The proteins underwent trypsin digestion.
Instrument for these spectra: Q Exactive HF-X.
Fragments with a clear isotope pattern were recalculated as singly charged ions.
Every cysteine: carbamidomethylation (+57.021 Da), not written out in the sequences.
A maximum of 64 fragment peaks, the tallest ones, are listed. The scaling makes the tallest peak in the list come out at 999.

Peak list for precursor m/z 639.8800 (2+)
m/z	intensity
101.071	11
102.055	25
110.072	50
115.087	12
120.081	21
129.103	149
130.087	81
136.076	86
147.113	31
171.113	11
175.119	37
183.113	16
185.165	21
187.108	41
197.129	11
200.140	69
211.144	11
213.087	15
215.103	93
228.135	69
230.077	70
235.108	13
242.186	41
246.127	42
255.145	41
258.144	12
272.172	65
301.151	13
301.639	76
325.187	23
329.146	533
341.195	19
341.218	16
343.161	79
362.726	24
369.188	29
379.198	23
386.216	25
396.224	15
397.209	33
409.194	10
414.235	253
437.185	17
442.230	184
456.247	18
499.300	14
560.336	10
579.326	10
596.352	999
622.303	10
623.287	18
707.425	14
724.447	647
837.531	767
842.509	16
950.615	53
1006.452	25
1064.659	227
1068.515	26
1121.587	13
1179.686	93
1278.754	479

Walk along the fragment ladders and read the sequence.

Converting the precursor at m/z 639.8800 (2+) to neutral mass gives 1277.745 Da.

y ladder from the C-terminus, baseline water + proton = 19.018:
y1 175.119: +156.101 = R
y2 272.172: +97.053 = P
y3 386.216: +114.044 = N
y4 499.300: +113.084 = L/I
y5 596.352: +97.052 = P
y6 724.447: +128.095 = K
y7 837.531: +113.084 = L/I
y8 950.615: +113.084 = L/I
y9 1064.659: +114.044 = N
y10 1179.686: +115.027 = D
From the last y ion up to MH+: 99.07 = V

b series from the N-terminal end, starting value H+ (1.007):
b2 215.103: +214.096 = a gap that fits D + V (order open)
b3 329.146: +114.043 = N
b4 442.230: +113.084 = L/I

Result: VDNIIKPINPR, 1277.746 Da (calculated). Note that the steps do not separate L from I.

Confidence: 99%
Labelled peaks:
y1: 175.119
a2: 187.108
internal NI-CO: 200.140
internal PI: 211.144
b2: 215.103
internal NI: 228.135
internal DN: 230.077
internal IK: 242.186
y2-NH3: 255.145
y2: 272.172
a3: 301.151
internal PIN: 325.187
b3: 329.146
internal NII: 341.218
internal DNI: 343.161
y6^2: 362.726
y3-NH3: 369.188
y3: 386.216
a4: 414.235
b4: 442.230
internal DNII: 456.247
y4: 499.300
y5-NH3: 579.326
y5: 596.352
y6-NH3: 707.425
y6: 724.447
y7: 837.531
y8: 950.615
y9: 1064.659
y10: 1179.686
prec: 1278.754